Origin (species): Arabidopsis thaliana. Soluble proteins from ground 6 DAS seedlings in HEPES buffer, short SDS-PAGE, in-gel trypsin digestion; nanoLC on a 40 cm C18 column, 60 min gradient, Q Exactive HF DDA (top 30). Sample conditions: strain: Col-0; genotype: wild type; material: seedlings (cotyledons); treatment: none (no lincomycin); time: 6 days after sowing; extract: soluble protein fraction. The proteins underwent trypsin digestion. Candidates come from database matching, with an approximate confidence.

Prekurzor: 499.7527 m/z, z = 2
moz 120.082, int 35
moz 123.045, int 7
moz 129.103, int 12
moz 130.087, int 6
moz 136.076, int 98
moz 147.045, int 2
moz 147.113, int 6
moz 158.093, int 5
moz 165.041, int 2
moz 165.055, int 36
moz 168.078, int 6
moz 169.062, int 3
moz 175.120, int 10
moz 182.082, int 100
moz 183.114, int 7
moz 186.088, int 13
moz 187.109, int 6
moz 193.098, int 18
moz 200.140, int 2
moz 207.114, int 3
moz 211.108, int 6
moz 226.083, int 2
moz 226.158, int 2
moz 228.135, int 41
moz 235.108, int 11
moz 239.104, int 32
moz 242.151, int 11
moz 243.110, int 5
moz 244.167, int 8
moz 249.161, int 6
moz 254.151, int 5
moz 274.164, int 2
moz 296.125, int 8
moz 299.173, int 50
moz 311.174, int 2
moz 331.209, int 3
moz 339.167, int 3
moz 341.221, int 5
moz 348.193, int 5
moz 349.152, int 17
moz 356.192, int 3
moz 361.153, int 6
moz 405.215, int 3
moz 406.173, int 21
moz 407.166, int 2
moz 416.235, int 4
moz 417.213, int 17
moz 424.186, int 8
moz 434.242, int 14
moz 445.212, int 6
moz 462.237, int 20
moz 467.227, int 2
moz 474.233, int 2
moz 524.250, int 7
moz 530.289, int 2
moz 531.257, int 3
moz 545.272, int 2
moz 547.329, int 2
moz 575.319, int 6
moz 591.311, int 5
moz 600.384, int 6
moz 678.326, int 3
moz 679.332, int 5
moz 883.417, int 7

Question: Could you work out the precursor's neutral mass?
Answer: Using (m/z − 1.00728) × 2, the mass is 997.491 Da.

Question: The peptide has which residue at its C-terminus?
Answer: Tyrosine, Y.

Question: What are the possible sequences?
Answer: LNAYIQGGY (prob. 99%)

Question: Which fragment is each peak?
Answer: 182.082 [y1] | 239.104 [y2] | 296.125 [y3] | 424.186 [y4] | 228.135 [b2] | 299.173 [b3] | 462.237 [b4] | 575.319 [b5] | 406.173 [y4-H2O] | 211.108 [b2-NH3] | 445.212 [b4-NH3] | 200.140 [a2] | 434.242 [a4] | 547.329 [a5] | 158.093 [NA-CO internal] | 186.088 [NA internal] | 207.114 [AY-CO internal] | 235.108 [AY internal] | 242.151 [IQ internal] | 243.110 [QGG internal] | 348.193 [AYI internal] | 349.152 [NAY internal] | 356.192 [IQGG internal] | 405.215 [YIQ internal] | 136.076 [Y immonium]

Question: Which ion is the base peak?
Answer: m/z 182.082 = y1; the last residue (Y), charge 1+.

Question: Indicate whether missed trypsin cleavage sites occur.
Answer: Missed sites: 0.

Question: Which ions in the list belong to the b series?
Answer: b2, b3, b4 and b5.

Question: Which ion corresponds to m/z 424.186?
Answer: m/z 424.186, ion y4, the last 4 residues (QGGY), charge 1+.